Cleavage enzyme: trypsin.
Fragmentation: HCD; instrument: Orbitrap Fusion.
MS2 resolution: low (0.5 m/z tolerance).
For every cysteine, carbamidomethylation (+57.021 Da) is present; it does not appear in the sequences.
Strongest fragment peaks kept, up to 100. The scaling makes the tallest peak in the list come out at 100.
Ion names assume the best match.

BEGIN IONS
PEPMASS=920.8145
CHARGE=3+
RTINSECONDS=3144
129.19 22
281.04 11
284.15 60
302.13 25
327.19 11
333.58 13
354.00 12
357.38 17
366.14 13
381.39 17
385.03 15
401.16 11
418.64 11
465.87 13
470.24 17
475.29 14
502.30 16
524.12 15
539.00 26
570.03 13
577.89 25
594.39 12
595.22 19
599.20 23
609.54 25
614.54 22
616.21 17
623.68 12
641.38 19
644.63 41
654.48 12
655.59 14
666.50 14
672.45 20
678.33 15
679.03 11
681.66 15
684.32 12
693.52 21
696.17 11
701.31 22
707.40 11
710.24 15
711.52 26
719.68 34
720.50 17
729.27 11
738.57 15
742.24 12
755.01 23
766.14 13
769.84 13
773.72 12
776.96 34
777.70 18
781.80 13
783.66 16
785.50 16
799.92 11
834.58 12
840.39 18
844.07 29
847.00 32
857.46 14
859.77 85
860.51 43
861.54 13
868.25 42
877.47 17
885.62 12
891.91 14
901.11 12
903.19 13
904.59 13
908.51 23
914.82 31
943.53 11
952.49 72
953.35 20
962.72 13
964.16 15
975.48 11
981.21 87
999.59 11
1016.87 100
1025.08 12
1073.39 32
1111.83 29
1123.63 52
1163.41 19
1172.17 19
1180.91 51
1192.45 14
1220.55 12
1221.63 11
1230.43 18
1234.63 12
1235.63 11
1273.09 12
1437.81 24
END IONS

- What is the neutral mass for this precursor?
  Mass (neutral) 2759.422 Da, computed as (m/z − 1.00728) × 3.

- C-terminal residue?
  Lysine (K).

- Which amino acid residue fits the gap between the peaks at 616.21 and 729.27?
  Observed 113.06, residue mass 113.08, matched to leucine or isoleucine (L/I).

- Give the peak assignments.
  y4 (470.24); y5 +E (599.20); y7 +IR (868.25); y13 (1437.81); y13++ (719.68); y18++ (952.49); y19++ +G (981.21); y20++ +A (1016.87); y21++ +L (1073.39); y22++ +T (1123.63); y23++ +N (1180.91); y24++ +V (1230.43); b3 +STL (302.13); b4 +V (401.16); b6 +NT (616.21); b7 +L (729.27); b9 +AG (857.46); b3-H2O (284.15); b9-NH3 (840.39); parent-H2O+++ (914.82)

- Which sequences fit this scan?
  STLVNTLAGPGQALPQETGGIREHDAK - 99%

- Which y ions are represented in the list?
  y4, y5, y7, y13, y18, y19, y20, y21, y22, y23 and y24.

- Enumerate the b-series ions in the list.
  b3, b4, b6, b7 and b9.

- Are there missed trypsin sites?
  Yes, 1; the enzyme did not cut after R22.